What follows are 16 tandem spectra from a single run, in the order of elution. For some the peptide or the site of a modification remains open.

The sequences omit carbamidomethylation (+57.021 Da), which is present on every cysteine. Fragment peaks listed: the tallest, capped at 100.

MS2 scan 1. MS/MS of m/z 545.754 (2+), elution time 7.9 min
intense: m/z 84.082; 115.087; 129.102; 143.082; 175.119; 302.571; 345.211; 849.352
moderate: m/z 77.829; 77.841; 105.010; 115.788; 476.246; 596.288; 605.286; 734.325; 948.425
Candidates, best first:
- AAVDEEERTA | 0.99
Protein's organism: Aspergillus brasiliensis
Peak annotations: 849.352 y7, 143.082 b2, 115.087 a2, 948.425 y8, 476.246 y4, 605.286 y5, 734.325 y6

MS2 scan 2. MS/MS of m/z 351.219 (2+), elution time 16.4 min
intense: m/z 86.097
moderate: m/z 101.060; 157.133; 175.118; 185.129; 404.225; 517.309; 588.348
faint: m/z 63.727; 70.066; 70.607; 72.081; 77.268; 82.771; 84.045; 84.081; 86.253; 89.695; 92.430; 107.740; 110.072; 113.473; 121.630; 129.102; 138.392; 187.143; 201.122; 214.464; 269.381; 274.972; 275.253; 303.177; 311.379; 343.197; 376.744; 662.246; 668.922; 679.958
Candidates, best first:
- IAITGAR | 0.98
Protein's organism: Aspergillus brasiliensis
Peak annotations: 86.097 immonium L/I, 517.309 y5, 157.133 a2, 588.348 y6, 404.225 y4, 185.129 b2, 175.118 y1, 303.177 y3, 343.197 int AITG

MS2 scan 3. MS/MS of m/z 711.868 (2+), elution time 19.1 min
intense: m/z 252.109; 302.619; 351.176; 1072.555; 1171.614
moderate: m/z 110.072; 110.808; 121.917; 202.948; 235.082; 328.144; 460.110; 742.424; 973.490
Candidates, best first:
- NHVVACPTAANLR | 0.90
Protein's organism: Aspergillus brasiliensis
Peak annotations: 252.109 b2, 351.176 b3, 1072.555 y10, 1171.614 y11, 235.082 b2-NH3, 973.490 y9, 742.424 y7, 110.072 immonium H

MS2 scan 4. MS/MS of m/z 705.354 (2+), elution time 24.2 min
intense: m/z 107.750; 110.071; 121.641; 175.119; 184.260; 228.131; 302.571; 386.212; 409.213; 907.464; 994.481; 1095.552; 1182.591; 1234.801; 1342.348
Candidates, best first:
- INSTSQGEIAYAR | 0.99
Protein's organism: Aspergillus brasiliensis
Peak annotations: 175.119 y1, 994.481 y9, 1095.552 y10, 1182.591 y11, 409.213 y3, 228.131 b2, 907.464 y8

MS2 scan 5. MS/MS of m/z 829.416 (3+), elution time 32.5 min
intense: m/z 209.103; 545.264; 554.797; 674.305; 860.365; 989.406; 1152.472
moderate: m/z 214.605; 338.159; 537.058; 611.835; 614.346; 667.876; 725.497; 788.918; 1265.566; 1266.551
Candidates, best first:
- HAFKNPDKVAIIYEADEPSEGR | 0.90
Protein's organism: Aspergillus brasiliensis
Peak annotations: 1152.472 y10, 545.264 y5, 209.103 b2, 674.305 y6, 989.406 y9, 860.365 y8, 554.797 b10^2+, 338.159 b3-H2O, 1265.566 y11, 667.876 b12^2+

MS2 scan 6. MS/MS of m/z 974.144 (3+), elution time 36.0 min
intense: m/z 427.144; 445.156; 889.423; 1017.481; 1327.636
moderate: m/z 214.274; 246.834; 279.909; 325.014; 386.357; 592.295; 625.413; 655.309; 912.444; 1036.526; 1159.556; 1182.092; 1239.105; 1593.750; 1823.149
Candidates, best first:
- [Acetyl]-ADSELPTRPKPEETPAAAGAPAEGAETSK | 0.90
Protein's organism: Aspergillus brasiliensis
Peak annotations: 889.423 y9, 445.156 b4, 1017.481 y11, 427.144 b4-H2O, 1327.636 y15, 1182.092 y24^2+, 1159.556 y13, 1593.750 b14, 592.295 y6, 912.444 b8

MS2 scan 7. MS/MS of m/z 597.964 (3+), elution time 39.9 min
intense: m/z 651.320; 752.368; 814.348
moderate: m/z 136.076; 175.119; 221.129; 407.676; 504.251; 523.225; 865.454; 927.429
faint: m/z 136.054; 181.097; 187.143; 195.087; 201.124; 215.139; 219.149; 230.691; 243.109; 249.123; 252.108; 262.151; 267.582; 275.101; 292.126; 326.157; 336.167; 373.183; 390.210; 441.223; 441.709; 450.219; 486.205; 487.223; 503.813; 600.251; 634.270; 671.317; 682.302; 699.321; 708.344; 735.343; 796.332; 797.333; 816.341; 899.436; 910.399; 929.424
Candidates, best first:
- YQGHNVDIITFNQSR | 0.99
Protein's organism: Aspergillus brasiliensis
Peak annotations: 752.368 y6, 814.348 b7, 651.320 y5, 504.251 y4, 927.429 b8, 136.076 immonium Y, 865.454 y7, 221.129 int TF-CO, 407.676 b7^2+, 175.119 y1, 699.321 b6, 600.251 b5, 899.436 a8, 910.399 b8-NH3, 262.151 y2, 487.223 y4-NH3, 390.210 y3, 735.343 y6-NH3, 187.143 int IT-CO, 195.087 int GH, 249.123 int TF, 486.205 b4, 373.183 y3-NH3, 215.139 int IT, 796.332 b7-H2O, 243.109 int NQ, 252.108 int HN, 292.126 b2, 275.101 b2-NH3

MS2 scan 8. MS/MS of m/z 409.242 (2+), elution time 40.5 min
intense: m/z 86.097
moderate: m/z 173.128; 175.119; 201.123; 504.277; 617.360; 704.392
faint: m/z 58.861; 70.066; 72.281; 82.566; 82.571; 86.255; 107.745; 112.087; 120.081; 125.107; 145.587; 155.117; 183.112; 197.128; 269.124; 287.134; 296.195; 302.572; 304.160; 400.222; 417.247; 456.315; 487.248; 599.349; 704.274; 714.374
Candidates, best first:
- LSLTDLR | 0.98
Protein's organism: Aspergillus brasiliensis
Peak annotations: 86.097 immonium L/I, 504.277 y4, 173.128 a2, 617.360 y5, 175.119 y1, 201.123 b2, 704.392 y6, 183.112 b2-H2O, 487.248 y4-NH3, 599.349 y5-H2O, 112.087 immonium R-NH3, 296.195 b3-H2O

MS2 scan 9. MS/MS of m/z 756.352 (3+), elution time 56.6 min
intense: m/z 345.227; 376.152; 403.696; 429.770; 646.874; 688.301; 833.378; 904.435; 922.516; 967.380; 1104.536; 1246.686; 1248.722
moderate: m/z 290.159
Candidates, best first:
- DGGEEHINDPVSIANMQDAVR | 0.90
Protein's organism: Aspergillus brasiliensis
Peak annotations: 904.435 y8, 967.380 b9, 345.227 y3, 1104.536 y10

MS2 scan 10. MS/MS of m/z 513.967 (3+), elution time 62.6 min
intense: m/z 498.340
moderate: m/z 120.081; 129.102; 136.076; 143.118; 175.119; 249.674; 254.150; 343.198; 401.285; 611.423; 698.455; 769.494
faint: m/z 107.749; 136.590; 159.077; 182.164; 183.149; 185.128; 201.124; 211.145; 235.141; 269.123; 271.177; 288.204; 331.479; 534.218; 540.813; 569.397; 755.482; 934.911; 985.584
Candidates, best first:
- GTLAVNGGTASLPILR | 0.99
Protein's organism: Aspergillus brasiliensis
Peak annotations: 498.340 y4, 698.455 y6, 254.150 b3-H2O, 249.674 y4^2+, 175.119 y1, 611.423 y5, 401.285 y3, 343.198 b4, 769.494 y7, 183.149 int LP-CO, 159.077 b2, 540.813 y11-H2O^2+, 288.204 y2, 185.128 int LA, 201.124 int SL, 271.177 y2-NH3, 211.145 int LP

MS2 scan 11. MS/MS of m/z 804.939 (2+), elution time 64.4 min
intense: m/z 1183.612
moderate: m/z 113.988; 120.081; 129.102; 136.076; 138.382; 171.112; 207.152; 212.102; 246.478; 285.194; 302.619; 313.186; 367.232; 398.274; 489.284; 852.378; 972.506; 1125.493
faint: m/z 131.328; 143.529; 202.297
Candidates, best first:
- AALGLPNPGTLDNISR | 0.90
Protein's organism: Aspergillus brasiliensis
Peak annotations: 1183.612 y11, 972.506 y9, 313.186 b4, 489.284 y4, 285.194 a4

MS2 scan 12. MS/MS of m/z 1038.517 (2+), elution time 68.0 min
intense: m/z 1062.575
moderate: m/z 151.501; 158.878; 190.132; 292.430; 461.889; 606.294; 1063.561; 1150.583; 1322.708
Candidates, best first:
- STMFDATFIPGGPHVETLR | 0.60
Peak annotations: 1062.575 y10, 1322.708 y12

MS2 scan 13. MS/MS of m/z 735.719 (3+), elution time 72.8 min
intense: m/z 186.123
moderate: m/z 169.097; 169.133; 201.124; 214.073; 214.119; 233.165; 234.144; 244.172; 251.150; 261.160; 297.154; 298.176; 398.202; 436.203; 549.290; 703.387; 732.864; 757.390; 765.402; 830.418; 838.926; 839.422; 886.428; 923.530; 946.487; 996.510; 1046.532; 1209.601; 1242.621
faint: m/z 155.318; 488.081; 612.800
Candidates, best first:
- NVTTLFSSLDKIEAHLSDSK | 0.90
Protein's organism: Aspergillus brasiliensis
Peak annotations: 186.123 a2, 996.510 y18^2+, 233.165 int LF-CO, 839.422 y15^2+ M+1, 214.119 b2, 234.144 y2, 1242.621 y11, 886.428 y8, 946.487 b9-NH3, 830.418 y15-NH3^2+, 757.390 y7, 201.124 int VT, 297.154 b3-H2O, 549.290 y5, 765.402 y14^2+, 251.150 int HL, 838.926 y15^2+, 398.202 b4-H2O, 261.160 int LF, 436.203 y4

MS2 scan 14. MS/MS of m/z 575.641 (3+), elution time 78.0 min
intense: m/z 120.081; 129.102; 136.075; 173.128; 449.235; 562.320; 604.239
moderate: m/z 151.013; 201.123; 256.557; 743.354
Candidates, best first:
- TVSIFSGSVADVLSNTK | 0.60
Peak annotations: 173.128 a2, 129.102 y1-H2O, 120.081 immonium F, 449.235 y4, 562.320 y5, 201.123 b2

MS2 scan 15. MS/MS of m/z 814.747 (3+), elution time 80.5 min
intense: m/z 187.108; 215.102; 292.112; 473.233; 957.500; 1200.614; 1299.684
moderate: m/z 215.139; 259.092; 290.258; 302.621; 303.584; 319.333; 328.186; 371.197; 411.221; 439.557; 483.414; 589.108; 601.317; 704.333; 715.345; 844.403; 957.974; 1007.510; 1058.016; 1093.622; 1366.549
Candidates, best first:
- DVLTVEEEEVVSGVLENKPNDK | 0.90
Protein's organism: Aspergillus brasiliensis
Peak annotations: 187.108 a2, 215.102 b2, 1200.614 y11, 473.233 y4, 1299.684 y12, 957.500 y8, 957.974 y17^2+, 411.221 b4-H2O, 259.092 int EE, 1007.510 y18^2+, 328.186 b3, 215.139 int LT, 1058.016 y19^2+, 844.403 y7

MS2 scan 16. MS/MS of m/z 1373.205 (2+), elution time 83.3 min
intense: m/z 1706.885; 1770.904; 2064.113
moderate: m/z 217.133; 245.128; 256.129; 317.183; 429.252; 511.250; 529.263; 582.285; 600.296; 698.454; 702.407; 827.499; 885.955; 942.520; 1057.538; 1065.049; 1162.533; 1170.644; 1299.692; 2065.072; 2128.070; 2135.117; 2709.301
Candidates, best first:
- TTASSVAPFIPNM[Oxidation]LEIDDEPLITVR | 0.90
Protein's organism: Aspergillus brasiliensis
Peak annotations: 1770.904 y15, 2064.113 y18-CH4SO, 885.955 y15^2+, 827.499 y7, 942.520 y8, 2128.070 y18, 698.454 y6, 245.128 int PF, 529.263 b6-H2O, 1170.644 y10, 600.296 b7-H2O, 256.129 b3-H2O, 217.133 int PF-CO, 429.252 int APFI, 1057.538 y9, 1299.692 y11

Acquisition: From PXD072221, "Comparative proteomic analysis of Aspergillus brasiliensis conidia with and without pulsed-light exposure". Species: Aspergillus brasiliensis CBS 101740. Digestion of the proteins employed trypsin. What were the spectra measured on? Q Exactive HF.